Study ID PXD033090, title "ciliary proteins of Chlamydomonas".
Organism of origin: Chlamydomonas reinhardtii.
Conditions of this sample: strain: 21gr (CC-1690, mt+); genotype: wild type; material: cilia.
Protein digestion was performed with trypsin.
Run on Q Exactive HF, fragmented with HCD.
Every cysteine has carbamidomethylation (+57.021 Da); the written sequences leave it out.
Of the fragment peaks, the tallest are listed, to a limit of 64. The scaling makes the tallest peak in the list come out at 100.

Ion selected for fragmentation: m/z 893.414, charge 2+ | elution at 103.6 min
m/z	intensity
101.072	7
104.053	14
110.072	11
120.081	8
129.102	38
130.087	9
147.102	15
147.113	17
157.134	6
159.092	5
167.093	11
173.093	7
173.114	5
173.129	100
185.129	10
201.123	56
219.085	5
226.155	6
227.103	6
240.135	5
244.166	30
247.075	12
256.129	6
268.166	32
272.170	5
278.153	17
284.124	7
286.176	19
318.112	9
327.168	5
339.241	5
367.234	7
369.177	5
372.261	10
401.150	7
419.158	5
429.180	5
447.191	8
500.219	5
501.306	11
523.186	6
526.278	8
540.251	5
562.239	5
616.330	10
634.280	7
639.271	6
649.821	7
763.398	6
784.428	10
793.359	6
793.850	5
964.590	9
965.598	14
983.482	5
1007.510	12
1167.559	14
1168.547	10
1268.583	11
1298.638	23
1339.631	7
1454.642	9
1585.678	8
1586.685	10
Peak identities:
147.113 y1
244.166 y2
372.261 y3
501.306 y4
616.330 y5
763.398 y6
1007.510 y8
1167.559 y9
1268.583 y10
1339.631 y11
1454.642 y12
1585.678 y13
793.359 y13^2
201.123 b2
447.191 b4
129.102 y1-18
130.087 y1-17
226.155 y2-18
429.180 b4-18
500.219 b5-18
173.129 a2
173.093 internal AT
247.075 internal MD
318.112 internal MDA
419.158 internal MDAT
523.186 internal MFDE
104.053 imm. M
120.081 imm. F
1586.685 y13 13C
Ranked matches: {"TVMDATCIMFDEKPK": "99%"}
Modified residues: only the fixed ones
Molecular formula: C76H124N18O25S3
Share of listed intensity explained: 59%
Cleavages seen: 12 of 14
Protein match: Uncharacterized protein (CHLRE_09g392282v5, A0A2K3DE97)
Protein's organism: Chlamydomonas reinhardtii
Stretches of unproven order: T1-V2, I8-M9